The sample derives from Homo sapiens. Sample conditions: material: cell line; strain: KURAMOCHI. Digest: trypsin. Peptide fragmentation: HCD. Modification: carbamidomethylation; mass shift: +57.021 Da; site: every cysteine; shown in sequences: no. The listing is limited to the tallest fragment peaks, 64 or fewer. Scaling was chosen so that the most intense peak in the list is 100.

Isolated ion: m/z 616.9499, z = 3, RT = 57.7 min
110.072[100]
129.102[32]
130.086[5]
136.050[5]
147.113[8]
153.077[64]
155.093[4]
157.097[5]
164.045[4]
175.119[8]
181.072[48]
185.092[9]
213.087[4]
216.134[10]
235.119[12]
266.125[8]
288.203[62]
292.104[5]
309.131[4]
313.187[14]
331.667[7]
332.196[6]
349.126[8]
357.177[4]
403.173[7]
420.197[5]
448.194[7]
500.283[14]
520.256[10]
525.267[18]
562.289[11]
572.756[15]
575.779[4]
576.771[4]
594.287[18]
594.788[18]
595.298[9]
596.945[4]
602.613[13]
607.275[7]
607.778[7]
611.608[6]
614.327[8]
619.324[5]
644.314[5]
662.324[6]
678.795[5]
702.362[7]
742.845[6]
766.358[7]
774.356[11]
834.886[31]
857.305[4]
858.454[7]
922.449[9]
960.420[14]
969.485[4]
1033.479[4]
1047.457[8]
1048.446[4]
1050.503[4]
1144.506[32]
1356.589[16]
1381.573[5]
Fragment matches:
110.072  immonium H
153.077  a1
157.097  internal PS-CO
175.119  y1
181.072  b1
185.092  internal PS
213.087  internal PD
216.134  internal SK
288.203  y2
313.187  internal PSK
500.283  y4
525.267  internal PSKPD
572.756  y10++
614.327  y5
678.795  y12++
742.845  y13++
774.356  y6
834.886  y15++
960.420  y8
1047.457  y9
1144.506  y10
1356.589  y12
Proposed peptide: (carb)-HPSKPDPSGECNPDLR 0.99
Elemental formula: C75H117N25O28S | Protein's organism: Homo sapiens | Observed mass: 1847.828 Da